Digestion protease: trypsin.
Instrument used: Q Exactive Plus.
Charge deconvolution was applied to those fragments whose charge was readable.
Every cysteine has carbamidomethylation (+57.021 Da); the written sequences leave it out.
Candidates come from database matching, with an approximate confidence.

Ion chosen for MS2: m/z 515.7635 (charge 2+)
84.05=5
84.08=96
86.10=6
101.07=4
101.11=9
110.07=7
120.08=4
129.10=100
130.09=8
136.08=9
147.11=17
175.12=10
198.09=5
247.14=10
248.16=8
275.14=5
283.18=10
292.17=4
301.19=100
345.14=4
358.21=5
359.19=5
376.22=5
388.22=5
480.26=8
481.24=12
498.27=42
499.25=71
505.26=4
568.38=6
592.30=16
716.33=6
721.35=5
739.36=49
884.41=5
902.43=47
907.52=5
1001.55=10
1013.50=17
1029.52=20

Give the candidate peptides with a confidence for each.
KYFSEQTK (99%)

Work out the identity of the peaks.
129.10 -> y1-H2O; 84.08 -> imm(K-NH3); 739.36 -> y6; 902.43 -> y7; 147.11 -> y1; 592.30 -> y5; 136.08 -> imm(Y); 101.11 -> a1; 248.16 -> y2; 130.09 -> y1-NH3; 884.41 -> b7; 275.14 -> b2-NH3; 376.22 -> y3; 359.19 -> y3-NH3; 84.05 -> imm(E-H2O); 358.21 -> y3-H2O; 101.07 -> imm(Q); 345.14 -> int. SEQ; 505.26 -> y4; 292.17 -> b2; 120.08 -> imm(F)

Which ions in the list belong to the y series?
y1, y2, y3, y4, y5, y6 and y7.

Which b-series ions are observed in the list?
b2 and b7.

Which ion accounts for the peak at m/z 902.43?
m/z 902.43 corresponds to y7, i.e. the last 7 residues (YFSEQTK), charge 1+.

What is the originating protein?
DEAD/DEAH box helicase family protein (HWQ14_10605, A0A7H8UE78), residues 486 to 493.